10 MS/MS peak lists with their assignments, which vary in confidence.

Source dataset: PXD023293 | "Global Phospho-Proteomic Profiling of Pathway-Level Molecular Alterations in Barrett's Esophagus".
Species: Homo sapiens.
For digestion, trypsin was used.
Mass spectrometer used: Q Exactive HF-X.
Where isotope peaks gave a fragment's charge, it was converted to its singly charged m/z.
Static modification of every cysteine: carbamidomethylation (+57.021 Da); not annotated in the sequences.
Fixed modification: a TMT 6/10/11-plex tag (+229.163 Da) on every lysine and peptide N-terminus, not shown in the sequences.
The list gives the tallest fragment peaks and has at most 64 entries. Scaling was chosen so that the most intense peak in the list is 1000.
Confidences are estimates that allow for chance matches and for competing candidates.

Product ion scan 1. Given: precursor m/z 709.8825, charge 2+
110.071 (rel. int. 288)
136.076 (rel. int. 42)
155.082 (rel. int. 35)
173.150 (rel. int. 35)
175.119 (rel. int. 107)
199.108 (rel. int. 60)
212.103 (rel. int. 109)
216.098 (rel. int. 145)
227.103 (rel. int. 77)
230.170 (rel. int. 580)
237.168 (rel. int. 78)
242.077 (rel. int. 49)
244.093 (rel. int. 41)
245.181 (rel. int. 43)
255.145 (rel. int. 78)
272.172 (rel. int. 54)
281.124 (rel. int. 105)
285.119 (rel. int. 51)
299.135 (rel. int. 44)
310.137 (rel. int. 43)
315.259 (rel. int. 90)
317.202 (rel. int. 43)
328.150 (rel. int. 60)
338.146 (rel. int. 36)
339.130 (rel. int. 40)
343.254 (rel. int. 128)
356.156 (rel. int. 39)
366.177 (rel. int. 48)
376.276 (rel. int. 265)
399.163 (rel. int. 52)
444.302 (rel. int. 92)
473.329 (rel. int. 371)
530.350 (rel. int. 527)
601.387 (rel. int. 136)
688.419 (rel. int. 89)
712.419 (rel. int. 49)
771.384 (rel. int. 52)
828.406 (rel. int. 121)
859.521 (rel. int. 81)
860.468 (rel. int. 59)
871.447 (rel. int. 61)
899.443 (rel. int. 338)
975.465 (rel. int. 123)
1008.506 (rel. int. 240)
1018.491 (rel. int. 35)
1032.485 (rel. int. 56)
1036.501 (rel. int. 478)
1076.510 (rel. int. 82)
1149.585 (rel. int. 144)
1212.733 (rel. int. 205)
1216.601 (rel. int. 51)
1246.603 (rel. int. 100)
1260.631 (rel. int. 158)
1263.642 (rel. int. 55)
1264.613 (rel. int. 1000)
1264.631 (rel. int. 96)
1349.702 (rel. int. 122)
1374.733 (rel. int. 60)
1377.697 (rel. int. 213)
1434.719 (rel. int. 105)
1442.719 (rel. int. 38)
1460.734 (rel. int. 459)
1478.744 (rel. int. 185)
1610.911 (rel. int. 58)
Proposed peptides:
#1 ITPGNYGNTPR (confidence 90%)
Matched peaks:
tag ion	230.170
b1	343.254
y9	975.465
y1	175.119
b2	444.302
a1	315.259
y10	1076.510
y2-NH3	255.145
y2	272.172
b5	712.419
imm Y	136.076

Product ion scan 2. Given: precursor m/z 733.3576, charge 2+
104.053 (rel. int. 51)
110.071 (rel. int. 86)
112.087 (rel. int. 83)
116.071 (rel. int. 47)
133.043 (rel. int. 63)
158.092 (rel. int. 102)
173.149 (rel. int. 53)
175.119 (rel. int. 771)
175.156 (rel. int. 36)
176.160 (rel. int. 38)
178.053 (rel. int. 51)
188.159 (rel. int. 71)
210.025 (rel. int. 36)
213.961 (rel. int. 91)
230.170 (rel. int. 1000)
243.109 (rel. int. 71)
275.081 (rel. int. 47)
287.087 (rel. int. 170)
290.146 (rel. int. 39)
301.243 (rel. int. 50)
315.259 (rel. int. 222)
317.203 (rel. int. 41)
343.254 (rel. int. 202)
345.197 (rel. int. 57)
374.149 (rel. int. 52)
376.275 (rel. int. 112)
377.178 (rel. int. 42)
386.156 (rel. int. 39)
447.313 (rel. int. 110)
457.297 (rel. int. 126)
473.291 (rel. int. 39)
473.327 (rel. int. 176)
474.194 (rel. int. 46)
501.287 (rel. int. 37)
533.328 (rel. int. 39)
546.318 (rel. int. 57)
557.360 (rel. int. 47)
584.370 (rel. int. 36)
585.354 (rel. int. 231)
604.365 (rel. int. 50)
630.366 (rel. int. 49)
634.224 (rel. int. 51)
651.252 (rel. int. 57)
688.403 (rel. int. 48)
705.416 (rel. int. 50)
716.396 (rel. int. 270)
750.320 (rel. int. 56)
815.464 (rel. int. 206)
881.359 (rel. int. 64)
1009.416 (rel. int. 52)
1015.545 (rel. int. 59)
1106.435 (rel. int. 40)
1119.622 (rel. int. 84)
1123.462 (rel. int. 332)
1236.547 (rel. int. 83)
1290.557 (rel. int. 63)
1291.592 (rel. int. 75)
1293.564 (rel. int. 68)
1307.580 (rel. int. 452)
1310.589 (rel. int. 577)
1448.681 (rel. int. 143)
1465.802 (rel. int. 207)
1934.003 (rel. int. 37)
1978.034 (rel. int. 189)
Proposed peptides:
#1 INQMVCNSDR (confidence 99%)
Matched peaks:
tag ion	230.170
y1	175.119
y9	1123.462
b4	716.396
b3	585.354
a1	315.259
b5	815.464
b1	343.254
b2	457.297
y1-NH3	158.092
imm R-NH3	112.087
b9	1291.592
y7	881.359
imm C(cam)	133.043
y5	651.252
y6	750.320
y8	1009.416
internal NQM	374.149
imm M	104.053
y5-NH3	634.224
a4	688.403
a3	557.360
y4-NH3	474.194
y3	377.178
y9-NH3	1106.435
y2	290.146

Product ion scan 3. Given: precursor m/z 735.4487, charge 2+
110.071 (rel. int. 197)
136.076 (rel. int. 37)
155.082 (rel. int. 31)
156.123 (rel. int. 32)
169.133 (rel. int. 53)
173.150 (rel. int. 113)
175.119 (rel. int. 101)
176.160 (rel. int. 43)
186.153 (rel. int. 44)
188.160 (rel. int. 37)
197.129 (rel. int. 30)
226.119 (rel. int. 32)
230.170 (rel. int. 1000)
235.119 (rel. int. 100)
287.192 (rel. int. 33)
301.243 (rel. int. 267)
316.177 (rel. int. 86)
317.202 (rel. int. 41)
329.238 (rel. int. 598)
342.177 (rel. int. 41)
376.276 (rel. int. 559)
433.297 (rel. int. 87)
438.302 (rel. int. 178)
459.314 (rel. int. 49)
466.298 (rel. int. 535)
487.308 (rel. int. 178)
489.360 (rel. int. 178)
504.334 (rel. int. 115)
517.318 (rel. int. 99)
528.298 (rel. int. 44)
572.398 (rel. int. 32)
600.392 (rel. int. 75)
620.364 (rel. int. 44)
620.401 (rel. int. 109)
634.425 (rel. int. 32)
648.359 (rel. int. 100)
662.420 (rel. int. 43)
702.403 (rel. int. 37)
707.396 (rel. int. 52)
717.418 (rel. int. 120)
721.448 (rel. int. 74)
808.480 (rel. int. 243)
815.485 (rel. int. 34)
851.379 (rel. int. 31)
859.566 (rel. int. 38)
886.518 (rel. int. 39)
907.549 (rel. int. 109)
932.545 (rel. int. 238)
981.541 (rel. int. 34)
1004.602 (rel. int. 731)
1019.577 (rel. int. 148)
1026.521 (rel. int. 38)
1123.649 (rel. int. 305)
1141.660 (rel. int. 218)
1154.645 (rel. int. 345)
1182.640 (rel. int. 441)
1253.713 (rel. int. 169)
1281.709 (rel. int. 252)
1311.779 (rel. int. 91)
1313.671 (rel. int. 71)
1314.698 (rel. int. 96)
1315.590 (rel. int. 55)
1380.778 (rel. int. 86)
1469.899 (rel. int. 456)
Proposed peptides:
#1 VHPVSTMIK (confidence 99%)
Matched peaks:
tag ion	230.170
y7	1004.602
b1	329.238
y1	376.276
b2	466.298
p	1469.899
y8-H2O	1123.649
a1	301.243
y5	808.480
y8	1141.660
imm H	110.071
a2	438.302
y2	489.360
y3	620.401
y6	907.549
internal HP	235.119
y4	721.448
internal PV-CO	169.133
b4	662.420
b7	981.541
a4	634.425
internal PV	197.129

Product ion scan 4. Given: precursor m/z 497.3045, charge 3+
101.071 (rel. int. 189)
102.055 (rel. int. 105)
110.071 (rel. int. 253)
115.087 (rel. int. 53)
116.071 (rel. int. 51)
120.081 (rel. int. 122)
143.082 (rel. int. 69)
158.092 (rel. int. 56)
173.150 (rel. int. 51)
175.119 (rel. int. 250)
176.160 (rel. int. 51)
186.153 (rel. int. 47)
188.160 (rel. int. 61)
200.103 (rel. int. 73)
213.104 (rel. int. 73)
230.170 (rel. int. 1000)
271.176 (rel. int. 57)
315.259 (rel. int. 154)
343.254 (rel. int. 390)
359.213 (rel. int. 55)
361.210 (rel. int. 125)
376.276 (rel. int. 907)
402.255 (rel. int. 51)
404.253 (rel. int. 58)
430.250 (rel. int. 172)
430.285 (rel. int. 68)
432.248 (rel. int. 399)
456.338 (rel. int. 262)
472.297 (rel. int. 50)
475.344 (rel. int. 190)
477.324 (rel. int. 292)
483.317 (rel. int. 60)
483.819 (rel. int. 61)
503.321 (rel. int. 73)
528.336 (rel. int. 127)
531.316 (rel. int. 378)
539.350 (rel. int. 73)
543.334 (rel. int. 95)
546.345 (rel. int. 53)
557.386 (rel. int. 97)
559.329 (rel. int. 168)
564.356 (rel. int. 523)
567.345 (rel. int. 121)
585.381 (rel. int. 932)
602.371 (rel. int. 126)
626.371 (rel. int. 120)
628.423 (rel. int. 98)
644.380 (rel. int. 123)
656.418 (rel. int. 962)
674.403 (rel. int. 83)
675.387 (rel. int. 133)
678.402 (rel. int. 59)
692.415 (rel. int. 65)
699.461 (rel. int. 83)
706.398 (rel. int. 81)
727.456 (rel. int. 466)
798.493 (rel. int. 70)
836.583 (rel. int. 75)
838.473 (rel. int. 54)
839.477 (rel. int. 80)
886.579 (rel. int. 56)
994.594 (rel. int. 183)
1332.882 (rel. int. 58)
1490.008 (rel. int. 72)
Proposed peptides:
#1 LLEAAAQSTK (confidence 99%)
Matched peaks:
tag ion	230.170
b4	656.418
b3	585.381
y1	376.276
y3	564.356
b5	727.456
b1	343.254
y2	477.324
b2	456.338
imm Q	101.071
a1	315.259
y4-NH3	675.387
imm E	102.055
a4	628.423
a3	557.386
a5	699.461
y4-H2O	674.403
internal AQ	200.103
b6	798.493
internal AA	143.082
y4	692.415
internal AA-CO	115.087
y3-H2O	546.345

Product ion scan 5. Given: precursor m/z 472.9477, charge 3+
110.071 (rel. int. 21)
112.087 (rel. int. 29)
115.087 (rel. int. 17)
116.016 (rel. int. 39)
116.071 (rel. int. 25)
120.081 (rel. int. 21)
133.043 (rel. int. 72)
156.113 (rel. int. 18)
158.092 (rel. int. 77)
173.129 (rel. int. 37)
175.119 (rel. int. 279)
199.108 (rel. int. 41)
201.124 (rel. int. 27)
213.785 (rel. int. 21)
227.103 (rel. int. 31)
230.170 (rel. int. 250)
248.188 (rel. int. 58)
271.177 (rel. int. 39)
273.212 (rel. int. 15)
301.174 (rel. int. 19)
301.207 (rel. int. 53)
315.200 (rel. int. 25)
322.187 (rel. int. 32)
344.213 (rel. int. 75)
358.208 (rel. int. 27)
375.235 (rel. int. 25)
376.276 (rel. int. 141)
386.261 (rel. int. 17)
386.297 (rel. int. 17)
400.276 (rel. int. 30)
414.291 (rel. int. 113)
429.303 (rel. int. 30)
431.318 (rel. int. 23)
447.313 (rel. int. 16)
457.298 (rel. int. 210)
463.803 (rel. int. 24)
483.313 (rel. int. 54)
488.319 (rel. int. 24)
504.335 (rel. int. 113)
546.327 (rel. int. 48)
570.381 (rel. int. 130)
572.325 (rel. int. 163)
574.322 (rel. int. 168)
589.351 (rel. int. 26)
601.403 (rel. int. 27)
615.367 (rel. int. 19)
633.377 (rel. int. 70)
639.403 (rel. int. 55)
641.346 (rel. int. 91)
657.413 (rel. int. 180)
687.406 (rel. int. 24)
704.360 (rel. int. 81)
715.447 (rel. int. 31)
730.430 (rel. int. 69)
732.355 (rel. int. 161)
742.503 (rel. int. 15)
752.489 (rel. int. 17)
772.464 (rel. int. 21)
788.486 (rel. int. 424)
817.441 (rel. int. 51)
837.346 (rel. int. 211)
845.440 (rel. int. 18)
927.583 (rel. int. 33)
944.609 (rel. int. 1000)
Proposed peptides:
#1 AICIPEGAK (confidence 99%)
Matched peaks:
tag ion	230.170
b3	574.322
y1	376.276
b2	414.291
y3	504.335
imm C(cam)	133.043
y4	633.377
y5	730.430
b1	301.207
a3	546.327
y2-H2O	429.303
b4	687.406
y4-H2O	615.367
a2	386.297
y2	447.313
a1	273.212

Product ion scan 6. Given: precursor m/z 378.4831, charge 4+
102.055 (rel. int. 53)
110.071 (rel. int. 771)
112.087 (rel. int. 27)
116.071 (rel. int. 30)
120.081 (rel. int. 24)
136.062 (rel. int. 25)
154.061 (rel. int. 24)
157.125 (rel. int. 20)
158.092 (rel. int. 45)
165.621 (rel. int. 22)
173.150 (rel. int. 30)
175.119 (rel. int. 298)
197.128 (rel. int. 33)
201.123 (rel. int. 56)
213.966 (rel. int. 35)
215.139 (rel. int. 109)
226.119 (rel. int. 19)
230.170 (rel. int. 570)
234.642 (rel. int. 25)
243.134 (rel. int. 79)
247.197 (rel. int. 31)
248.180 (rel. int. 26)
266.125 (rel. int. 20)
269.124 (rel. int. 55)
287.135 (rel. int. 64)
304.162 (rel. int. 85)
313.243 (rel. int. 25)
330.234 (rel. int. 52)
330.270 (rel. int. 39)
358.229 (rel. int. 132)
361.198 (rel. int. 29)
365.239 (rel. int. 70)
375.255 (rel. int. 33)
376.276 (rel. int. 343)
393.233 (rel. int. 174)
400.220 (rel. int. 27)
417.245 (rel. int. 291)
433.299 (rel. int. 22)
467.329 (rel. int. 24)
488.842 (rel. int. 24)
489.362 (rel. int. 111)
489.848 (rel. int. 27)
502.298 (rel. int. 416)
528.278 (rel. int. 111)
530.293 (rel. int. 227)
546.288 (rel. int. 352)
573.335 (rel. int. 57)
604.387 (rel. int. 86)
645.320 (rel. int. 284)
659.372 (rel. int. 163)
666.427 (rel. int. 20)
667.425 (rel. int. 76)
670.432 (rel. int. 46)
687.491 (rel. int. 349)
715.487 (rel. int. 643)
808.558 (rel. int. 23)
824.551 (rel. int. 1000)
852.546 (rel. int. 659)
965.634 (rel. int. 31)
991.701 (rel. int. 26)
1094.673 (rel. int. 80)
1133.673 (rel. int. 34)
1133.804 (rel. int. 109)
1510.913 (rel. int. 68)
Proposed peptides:
#1 QKHLEIER (confidence 99%)
Matched peaks:
a3	824.551
imm H	110.071
b3	852.546
b2	715.487
tag ion	230.170
y4	546.288
a2	687.491
y1	175.119
y3	417.245
y5	659.372
b1	358.229
y4-H2O	528.278
internal LE-CO	215.139
b6++	604.387
y2	304.162
b5	1094.673
internal LE	243.134
p	1510.913
y2-NH3	287.135
imm E	102.055
a1	330.234
y1-NH3	158.092
b4	965.634
y3-NH3	400.220
imm R-NH3	112.087

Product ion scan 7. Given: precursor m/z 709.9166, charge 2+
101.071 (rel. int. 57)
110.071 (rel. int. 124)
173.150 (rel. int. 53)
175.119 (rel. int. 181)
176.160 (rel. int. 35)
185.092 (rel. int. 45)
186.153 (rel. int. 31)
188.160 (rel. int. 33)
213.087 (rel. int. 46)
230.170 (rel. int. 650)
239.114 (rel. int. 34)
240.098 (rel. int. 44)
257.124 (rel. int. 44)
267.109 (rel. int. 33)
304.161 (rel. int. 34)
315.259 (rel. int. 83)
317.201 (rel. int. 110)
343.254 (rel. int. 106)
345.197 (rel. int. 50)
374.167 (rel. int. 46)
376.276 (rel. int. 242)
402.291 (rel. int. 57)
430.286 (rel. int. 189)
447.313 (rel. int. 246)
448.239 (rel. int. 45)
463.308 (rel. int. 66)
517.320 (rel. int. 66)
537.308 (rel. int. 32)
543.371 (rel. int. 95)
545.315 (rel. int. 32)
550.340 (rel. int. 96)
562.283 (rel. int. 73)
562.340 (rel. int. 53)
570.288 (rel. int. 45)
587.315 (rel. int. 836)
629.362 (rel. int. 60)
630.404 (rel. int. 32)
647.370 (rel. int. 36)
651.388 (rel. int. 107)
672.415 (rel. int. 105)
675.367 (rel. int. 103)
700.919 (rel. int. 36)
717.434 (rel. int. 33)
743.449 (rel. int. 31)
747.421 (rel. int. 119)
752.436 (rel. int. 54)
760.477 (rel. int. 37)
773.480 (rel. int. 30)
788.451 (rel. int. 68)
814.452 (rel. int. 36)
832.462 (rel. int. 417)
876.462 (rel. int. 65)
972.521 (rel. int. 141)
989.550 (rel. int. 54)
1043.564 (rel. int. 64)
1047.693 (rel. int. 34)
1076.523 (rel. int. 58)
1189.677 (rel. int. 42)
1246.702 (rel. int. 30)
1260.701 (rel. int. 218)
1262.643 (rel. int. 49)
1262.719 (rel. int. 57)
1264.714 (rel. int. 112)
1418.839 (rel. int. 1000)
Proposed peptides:
#1 SLLEGQDAK (confidence 99%)
Matched peaks:
tag ion	230.170
y2	447.313
y1	376.276
b2	430.286
b7	972.521
y5	747.421
b1	317.201
b4	672.415
b3	543.371
y6	876.462
b8	1043.564
a2	402.291
imm Q	101.071
y7	989.550
y3	562.340
y3-NH3	545.315

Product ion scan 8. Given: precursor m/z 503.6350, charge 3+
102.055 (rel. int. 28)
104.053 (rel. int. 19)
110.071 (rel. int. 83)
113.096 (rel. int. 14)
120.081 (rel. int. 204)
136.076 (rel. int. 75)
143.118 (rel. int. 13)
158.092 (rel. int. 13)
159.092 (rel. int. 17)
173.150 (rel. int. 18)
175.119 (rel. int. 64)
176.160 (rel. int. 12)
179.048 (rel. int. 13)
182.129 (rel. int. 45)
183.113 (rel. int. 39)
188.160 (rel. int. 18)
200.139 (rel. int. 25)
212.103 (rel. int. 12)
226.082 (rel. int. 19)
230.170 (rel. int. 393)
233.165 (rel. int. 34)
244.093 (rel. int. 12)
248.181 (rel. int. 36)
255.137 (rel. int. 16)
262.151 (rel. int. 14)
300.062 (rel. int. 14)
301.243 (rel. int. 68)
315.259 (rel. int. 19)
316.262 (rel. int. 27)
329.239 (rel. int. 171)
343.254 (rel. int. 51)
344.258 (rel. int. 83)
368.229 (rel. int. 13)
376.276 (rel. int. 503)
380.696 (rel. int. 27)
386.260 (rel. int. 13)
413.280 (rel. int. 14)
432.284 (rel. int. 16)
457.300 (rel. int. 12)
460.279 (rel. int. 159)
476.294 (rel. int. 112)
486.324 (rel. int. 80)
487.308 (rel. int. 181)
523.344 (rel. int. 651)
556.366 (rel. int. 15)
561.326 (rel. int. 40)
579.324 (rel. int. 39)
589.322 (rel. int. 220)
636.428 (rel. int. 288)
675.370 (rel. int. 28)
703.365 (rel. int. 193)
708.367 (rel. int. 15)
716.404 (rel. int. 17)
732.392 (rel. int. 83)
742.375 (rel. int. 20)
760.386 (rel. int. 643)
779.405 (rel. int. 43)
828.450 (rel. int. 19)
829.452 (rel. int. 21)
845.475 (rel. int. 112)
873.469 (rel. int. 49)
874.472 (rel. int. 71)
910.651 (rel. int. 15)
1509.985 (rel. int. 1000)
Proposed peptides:
#1 VMENGLLFK (confidence 99%)
Matched peaks:
y2	523.344
b5	760.386
y1	376.276
tag ion	230.170
y3	636.428
b3	589.322
imm F	120.081
b4	703.365
b1	329.239
b2	460.279
a6	845.475
a5	732.392
a1	301.243
b6	873.469
a3	561.326
imm E	102.055
a4	675.370
b5-H2O	742.375
internal EN-H2O	226.082
imm M	104.053
a2	432.284
internal EN	244.093

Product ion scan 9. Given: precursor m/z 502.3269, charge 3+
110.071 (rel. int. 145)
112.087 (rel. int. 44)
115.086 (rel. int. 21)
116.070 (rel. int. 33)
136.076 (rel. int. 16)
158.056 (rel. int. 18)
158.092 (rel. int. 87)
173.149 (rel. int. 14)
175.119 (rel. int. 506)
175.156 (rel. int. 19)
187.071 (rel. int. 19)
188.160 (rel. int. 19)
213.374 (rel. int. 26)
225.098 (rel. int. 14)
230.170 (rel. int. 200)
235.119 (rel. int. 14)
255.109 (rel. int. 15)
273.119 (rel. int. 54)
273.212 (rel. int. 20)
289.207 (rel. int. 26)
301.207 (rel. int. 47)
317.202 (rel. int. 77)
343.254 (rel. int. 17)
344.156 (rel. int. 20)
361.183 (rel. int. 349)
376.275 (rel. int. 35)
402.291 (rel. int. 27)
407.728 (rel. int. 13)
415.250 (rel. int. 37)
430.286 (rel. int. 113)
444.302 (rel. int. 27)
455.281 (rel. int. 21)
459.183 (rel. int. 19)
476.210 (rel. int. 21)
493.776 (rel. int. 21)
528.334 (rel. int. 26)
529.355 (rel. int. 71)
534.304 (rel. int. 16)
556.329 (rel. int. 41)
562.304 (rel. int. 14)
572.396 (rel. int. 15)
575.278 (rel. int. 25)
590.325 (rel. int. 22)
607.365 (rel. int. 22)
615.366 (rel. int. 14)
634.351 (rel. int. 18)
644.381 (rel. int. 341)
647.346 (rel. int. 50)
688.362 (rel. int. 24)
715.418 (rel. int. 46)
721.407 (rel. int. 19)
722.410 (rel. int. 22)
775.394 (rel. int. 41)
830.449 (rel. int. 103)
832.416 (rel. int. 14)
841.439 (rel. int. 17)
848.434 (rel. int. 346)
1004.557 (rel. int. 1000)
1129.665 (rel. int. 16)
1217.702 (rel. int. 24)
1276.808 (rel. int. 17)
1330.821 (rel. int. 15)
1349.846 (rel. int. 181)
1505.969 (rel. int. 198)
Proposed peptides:
#1 ASSSLPKK (confidence 65%)
Matched peaks:
tag ion	230.170
b1	301.207
y1	376.275
a1	273.212
a4	534.304
b4	562.304

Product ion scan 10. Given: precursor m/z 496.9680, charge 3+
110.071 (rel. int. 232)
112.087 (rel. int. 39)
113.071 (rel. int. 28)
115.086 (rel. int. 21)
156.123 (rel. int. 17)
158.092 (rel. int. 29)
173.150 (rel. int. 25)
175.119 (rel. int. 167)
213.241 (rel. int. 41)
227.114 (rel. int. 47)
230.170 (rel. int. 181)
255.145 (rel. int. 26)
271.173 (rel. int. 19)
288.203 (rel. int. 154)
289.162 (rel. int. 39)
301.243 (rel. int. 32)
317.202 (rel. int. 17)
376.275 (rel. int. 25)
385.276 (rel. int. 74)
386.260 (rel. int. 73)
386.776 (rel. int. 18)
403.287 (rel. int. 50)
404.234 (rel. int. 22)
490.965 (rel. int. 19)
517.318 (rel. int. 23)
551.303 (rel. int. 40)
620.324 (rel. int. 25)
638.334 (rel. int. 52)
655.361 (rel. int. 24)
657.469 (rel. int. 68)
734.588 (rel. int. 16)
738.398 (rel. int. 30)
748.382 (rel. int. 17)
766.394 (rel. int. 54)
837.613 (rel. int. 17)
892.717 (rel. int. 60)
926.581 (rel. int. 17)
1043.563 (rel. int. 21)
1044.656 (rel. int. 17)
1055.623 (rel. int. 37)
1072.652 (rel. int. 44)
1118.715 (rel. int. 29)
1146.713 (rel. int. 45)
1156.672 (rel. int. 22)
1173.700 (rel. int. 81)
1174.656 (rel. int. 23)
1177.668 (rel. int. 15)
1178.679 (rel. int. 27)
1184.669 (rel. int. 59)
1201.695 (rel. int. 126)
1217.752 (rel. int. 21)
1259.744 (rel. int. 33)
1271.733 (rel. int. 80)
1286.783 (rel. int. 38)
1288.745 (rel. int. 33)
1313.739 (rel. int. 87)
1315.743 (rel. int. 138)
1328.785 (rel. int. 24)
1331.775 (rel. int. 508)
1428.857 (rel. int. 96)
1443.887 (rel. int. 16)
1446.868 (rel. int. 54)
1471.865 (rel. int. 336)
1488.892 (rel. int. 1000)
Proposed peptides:
#1 AKREEELR (confidence 90%)
Matched peaks:
p	1488.892
tag ion	230.170
y1	175.119
y2	288.203
b6	1201.695
a6	1173.700
b6-NH3	1184.669
b5	1072.652
imm R-NH3	112.087
b5-NH3	1055.623
y1-NH3	158.092
y2-NH3	271.173
p-H2O+++	490.965
a5	1044.656
b4-NH3	926.581